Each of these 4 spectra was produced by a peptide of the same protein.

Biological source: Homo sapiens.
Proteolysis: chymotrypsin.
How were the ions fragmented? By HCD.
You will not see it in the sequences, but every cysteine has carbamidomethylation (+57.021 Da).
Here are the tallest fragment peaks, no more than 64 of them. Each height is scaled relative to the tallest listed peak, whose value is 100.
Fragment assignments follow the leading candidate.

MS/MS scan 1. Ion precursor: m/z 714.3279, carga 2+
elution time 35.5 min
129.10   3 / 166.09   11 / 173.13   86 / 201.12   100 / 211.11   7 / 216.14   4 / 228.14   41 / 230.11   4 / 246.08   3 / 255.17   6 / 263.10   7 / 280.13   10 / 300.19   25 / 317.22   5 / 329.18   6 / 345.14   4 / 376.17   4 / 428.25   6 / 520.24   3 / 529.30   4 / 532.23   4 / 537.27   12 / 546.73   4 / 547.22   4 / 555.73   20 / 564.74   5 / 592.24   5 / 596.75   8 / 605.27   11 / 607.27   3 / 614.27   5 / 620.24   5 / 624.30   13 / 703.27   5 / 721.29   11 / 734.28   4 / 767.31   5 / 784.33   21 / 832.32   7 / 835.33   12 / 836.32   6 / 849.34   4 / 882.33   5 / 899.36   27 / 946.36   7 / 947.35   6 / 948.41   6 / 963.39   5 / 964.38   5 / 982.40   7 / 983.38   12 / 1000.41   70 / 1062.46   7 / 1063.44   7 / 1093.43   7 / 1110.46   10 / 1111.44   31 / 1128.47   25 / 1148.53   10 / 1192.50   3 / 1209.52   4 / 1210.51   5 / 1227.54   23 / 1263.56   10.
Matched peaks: y1 +F (166.09) | y2 +N (280.13) | y4 +KE (537.27) | y5 +S (624.30) | y6 +C (784.33) | y7 +N[Deamidated] (899.36) | y8 +T (1000.41) | y9 +Q (1128.47) | y9++ (564.74) | y10 +V (1227.54) | y10++ (614.27) | b2 +SI (201.12) | b3 +V (300.19) | b4 +Q (428.25) | b5 +T (529.30) | b10 (1148.53) | y2-NH3 (263.10) | y4-NH3 (520.24) | y5-NH3 (607.27) | y6-NH3 (767.31) | y7-NH3 (882.33) | y8-H2O (982.40) | y8-NH3 (983.38) | y9-H2O (1110.46) | y9-NH3 (1111.44) | y9-H2O++ (555.73) | y10-H2O (1209.52) | y10-NH3 (1210.51) | y10-H2O++ (605.27) | a2 (173.13) | internal SK (216.14) | internal VQ (228.14) | internal QT (230.11) | internal VQT (329.18) | internal QTN[Deamidated] (345.14) | internal CSK (376.17)
Call: SIVQTN[Deamidated]CSKENF (confidence 99%)

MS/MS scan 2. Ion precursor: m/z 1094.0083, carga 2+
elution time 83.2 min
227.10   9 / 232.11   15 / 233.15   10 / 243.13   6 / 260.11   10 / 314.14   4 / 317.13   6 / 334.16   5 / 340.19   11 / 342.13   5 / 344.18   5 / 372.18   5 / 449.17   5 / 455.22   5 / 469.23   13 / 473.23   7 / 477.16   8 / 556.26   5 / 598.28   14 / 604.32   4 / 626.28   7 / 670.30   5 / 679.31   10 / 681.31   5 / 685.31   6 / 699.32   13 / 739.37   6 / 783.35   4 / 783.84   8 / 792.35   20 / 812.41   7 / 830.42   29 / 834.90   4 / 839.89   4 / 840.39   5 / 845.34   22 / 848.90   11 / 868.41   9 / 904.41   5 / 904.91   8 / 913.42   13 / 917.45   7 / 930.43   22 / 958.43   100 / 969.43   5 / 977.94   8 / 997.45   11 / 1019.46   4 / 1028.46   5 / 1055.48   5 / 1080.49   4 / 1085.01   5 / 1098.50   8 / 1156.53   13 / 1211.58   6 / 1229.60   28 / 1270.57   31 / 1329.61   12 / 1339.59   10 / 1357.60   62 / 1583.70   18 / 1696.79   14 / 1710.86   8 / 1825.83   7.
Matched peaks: y2 +TL (233.15) | y5 +LEE (604.32) | y7 +PE (830.42) | y8 +S (917.45) | y11 +PTN (1229.60) | y15 (1710.86) | b2 +CV (260.11) | b3 +G (317.13) | b4 +C (477.16) | b7 +PRD (845.34) | b8 +I (958.43) | b9 +P (1055.48) | b10 +T (1156.53) | b11 +N (1270.57) | b12 +S (1357.60) | b12++ (679.31) | b14 +PE (1583.70) | b14++ (792.35) | b15 +L (1696.79) | b15++ (848.90) | b16 +E (1825.83) | b16++ (913.42) | b17++ +E (977.94) | b18++ +T (1028.46) | y3-H2O (344.18) | y4-H2O (473.23) | y7-H2O (812.41) | y11-H2O (1211.58) | b12-H2O (1339.59) | b12-H2O++ (670.30) | b14-H2O++ (783.35) | b14-NH3++ (783.84) | b15-H2O++ (839.89) | b15-NH3++ (840.39) | b16-H2O++ (904.41) | b16-NH3++ (904.91) | b17-NH3++ (969.43) | b18-H2O++ (1019.46) | a2 (232.11) | a4 (449.17) | a8 (930.43) | a12 (1329.61) | precursor-H2O++ (1085.01) | internal PE (227.10) | internal EL (243.13) | internal SPE (314.14) | internal PEL (340.19) | internal ELE (372.18) | internal PELE (469.23) | internal PELEE (598.28) | internal PTNSPE (626.28) | internal PELEET (699.32)
Call: CVGCPRDIPTNSPELEETL (confidence 99%)

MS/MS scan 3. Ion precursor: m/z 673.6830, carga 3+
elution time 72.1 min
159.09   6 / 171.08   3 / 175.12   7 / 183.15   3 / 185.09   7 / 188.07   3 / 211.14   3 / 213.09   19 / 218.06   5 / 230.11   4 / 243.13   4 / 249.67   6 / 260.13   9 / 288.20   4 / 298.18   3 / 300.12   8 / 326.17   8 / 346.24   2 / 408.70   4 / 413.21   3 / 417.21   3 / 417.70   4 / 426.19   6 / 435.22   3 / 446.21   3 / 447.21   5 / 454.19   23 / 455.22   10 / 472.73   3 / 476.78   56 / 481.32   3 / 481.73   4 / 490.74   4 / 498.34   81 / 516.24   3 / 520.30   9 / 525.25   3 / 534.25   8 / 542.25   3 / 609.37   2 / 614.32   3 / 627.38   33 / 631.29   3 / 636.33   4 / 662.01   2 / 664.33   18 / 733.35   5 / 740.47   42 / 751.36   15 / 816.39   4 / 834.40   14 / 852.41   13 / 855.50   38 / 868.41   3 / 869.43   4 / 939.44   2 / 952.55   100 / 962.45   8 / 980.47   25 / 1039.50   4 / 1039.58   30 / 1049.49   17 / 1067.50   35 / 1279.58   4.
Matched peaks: y1 +R (175.12) | y2 +L (288.20) | y4 +PI (498.34) | y4++ (249.67) | y5 +E (627.38) | y6 +L (740.47) | y7 +D (855.50) | y8 +P (952.55) | y8++ (476.78) | y9 +S (1039.58) | y9++ (520.30) | b2 +GC (218.06) | b4 +VH (454.19) | b6 +PI (664.33) | b7 +S (751.36) | b8 +T (852.41) | b9 +Q (980.47) | b9++ (490.74) | b10 +S (1067.50) | b10++ (534.25) | b12 +PD (1279.58) | y4-NH3 (481.32) | y5-H2O (609.37) | b7-H2O (733.35) | b8-H2O (834.40) | b8-H2O++ (417.70) | b9-H2O (962.45) | b9-H2O++ (481.73) | b10-H2O (1049.49) | b10-H2O++ (525.25) | b12-H2O++ (631.29) | a4 (426.19) | a6 (636.33) | a10 (1039.50) | internal PI-CO (183.15) | internal SP (185.09) | internal PI (211.14) | internal PD (213.09) | internal TQ (230.11) | internal LE (243.13) | internal PIS (298.18) | internal SPD (300.12) | internal PDL (326.17) | internal SPDL (413.21) | internal PDLE (455.22) | internal PISTQS (614.32)
Call: GCVHPISTQSPDLEPILR (confidence 99%)

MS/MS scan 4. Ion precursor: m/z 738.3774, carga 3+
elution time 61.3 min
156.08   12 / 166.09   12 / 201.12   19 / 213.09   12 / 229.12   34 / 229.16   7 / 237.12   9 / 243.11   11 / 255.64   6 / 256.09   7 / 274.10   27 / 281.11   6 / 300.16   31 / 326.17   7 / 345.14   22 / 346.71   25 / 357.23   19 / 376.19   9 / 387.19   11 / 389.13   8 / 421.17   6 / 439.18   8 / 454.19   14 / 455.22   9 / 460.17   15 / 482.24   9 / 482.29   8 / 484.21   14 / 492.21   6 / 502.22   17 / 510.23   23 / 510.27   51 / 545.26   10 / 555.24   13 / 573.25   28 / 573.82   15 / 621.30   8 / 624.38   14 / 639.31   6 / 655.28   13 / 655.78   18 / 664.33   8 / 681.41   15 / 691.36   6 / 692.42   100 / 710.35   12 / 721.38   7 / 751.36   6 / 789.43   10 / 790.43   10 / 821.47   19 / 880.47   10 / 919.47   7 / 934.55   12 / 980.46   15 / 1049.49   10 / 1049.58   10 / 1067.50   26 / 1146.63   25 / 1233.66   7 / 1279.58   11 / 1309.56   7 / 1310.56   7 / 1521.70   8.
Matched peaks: y4 (482.29) | y6 +PI (692.42) | y6++ (346.71) | y7 +E (821.47) | y8 +L (934.55) | y9 +D (1049.58) | y10 +P (1146.63) | y10++ (573.82) | y11 +S (1233.66) | y16++ (880.47) | b4 (454.19) | b6 +PI (664.33) | b7 +S (751.36) | b9 +TQ (980.46) | b10 +S (1067.50) | b12 +PD (1279.58) | b14 +LE (1521.70) | b10-H2O (1049.49) | internal PDL (326.17) | internal PDLE (455.22)
Call: GCVHPISTQSPDLEPILRHG (confidence 99%)

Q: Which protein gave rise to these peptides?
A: Kininogen-1 (KNG1, P01042).

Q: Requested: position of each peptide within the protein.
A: GCVHPISTQSPDLEPILR (144-161), GCVHPISTQSPDLEPILRHG (144-163), SIVQTNCSKENF (200-211), CVGCPRDIPTNSPELEETL (264-282).

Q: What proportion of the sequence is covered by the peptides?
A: 51 of 644 amino acid residues (8%).